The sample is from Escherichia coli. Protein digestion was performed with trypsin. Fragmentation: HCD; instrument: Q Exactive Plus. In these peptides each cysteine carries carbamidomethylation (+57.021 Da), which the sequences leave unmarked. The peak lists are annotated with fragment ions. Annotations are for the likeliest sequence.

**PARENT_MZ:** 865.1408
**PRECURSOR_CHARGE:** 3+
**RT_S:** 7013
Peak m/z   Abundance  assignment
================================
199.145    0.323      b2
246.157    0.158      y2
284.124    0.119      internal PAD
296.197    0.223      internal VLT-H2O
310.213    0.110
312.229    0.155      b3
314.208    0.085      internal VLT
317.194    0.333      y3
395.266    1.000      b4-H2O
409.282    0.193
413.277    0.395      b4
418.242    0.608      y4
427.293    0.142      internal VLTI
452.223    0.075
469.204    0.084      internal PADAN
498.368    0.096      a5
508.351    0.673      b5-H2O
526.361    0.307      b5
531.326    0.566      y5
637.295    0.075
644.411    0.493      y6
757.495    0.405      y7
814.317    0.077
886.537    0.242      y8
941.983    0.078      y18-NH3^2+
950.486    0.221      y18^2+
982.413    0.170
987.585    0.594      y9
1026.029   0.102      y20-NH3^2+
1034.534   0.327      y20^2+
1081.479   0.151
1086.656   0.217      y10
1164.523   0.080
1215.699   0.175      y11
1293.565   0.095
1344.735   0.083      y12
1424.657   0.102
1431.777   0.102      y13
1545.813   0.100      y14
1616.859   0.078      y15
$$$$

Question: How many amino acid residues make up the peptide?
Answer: It has 25 residues.

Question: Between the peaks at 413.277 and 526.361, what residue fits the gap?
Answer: For a gap of 113.084, the match is leucine or isoleucine (L/I), with residue mass 113.084.

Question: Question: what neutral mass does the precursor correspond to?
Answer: Neutral mass = 3 × (m/z − 1.00728) = 2592.401 Da.

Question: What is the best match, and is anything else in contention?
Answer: {"VVLTIPAPADANSEEVTEILLTAAR": "99%"}

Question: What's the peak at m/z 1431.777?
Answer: m/z 1431.777 corresponds to y13, i.e. the last 13 residues (SEEVTEILLTAAR), charge 1+.

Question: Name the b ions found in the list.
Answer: b2, b3, b4 and b5.

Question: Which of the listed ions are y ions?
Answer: y2, y3, y4, y5, y6, y7, y8, y9, y10, y11, y12, y13, y14, y15, y18 and y20.